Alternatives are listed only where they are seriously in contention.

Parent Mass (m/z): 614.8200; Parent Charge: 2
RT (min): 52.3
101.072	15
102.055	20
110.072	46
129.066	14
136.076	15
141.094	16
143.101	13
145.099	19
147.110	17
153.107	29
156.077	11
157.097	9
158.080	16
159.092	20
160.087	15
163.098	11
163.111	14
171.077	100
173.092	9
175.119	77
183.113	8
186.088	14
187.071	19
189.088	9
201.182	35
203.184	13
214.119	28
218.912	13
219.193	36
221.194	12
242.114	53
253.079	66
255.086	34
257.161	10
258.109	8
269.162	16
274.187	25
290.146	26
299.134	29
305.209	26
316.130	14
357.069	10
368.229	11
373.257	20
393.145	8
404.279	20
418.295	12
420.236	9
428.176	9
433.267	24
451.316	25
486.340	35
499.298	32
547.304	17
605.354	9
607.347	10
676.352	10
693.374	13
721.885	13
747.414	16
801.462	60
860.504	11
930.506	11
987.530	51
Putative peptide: (ac)-AGAGEWELVVR 0.99
Formula: C55H85N15O17; Calculated monoisotopic mass: 1227.6248 Da; Error: +0.5 ppm; Share of listed intensity explained: 40%; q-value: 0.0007; Source protein: Transmembrane protein 214 (C7M84_001465, A0A423TTV6); Location: 2-12; Species: Penaeus vannamei
Peak assignments: 102.06 [immonium E], 159.09 [immonium W], 171.08 [b2+], 175.12 [y1+], 186.09 [int GAG], 214.12 [a3+], 242.11 [b3+], 257.16 [y2-NH3+], 258.11 [int AGE], 274.19 [y2+], 299.13 [b4+], 373.26 [y3+], 428.18 [b5+], 486.34 [y4+], 801.46 [y6+], 930.51 [y7+], 987.53 [y8+]

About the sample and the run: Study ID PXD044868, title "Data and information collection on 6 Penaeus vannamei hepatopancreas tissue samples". Organism of origin: Penaeus vannamei. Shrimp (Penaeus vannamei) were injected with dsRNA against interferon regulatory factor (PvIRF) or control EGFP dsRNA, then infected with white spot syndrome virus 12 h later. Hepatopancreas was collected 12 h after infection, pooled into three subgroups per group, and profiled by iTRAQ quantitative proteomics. Sample conditions: material: hepatopancreas; treatment: white spot syndrome virus infection; time: 12 h post infection. Digestion: trypsin. Mass spectrometer used: Q Exactive HF.